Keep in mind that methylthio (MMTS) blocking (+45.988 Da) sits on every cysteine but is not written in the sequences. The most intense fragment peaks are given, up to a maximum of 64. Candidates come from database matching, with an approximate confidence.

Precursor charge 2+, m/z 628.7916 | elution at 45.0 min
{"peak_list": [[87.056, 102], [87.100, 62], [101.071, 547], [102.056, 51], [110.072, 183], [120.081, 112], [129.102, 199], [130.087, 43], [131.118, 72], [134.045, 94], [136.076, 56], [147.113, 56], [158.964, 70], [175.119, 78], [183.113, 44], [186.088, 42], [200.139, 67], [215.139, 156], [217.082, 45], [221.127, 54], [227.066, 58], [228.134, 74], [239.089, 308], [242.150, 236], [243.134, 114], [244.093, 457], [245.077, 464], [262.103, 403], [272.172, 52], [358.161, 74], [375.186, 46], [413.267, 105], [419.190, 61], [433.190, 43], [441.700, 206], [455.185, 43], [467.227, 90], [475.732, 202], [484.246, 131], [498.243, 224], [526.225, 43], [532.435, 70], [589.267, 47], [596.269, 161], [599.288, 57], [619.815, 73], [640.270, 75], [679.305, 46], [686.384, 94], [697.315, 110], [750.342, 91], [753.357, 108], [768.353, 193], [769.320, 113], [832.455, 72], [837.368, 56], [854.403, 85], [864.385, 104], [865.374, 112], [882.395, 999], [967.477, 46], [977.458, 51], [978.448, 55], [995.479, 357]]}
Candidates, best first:
1. IESHETANLQD	99%
Monoisotopic mass: 1255.5681 Da
Precursor mass error: +0.5 ppm
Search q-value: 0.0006
From protein: PHD finger protein 3 (PHF3, Q92576)
Position in protein: 459-469
Organism: Homo sapiens
Measured neutral mass: 1255.569 Da
Cleavage: one end was not made by the enzyme
Order not shown by the fragments: I1-E2, S3-H4
Peaks accounted for: imm N 87.06, imm Q 101.07, imm E 102.06, imm H 110.07, y1 134.05, AN internal 186.09, NL-CO internal 200.14, a2 215.14, ES internal 217.08, NL internal 228.13, LQ internal 242.15, b2 243.13, y2-H2O 244.09, y2-NH3 245.08, y2 262.10, y3-NH3 358.16, y3 375.19, b8-NH3++ 433.19, b8++ 441.70, SHET internal 455.19, b4 467.23, b9++ 498.24, b5 596.27, b6-H2O 679.31, b6 697.32, b7-H2O 750.34, b7 768.35, a8 854.40, b8-H2O 864.39, b8-NH3 865.37, b8 882.40, b9-NH3 978.45, b9 995.48

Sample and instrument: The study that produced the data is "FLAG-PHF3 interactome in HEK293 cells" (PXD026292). This sample is of Homo sapiens origin. Sample details: strain: HEK293T; material: cells (anti-FLAG immunoprecipitate); time: 48 h after transfection. Proteins were cut into peptides with trypsin. MS/MS on Q Exactive, fragmentation by HCD.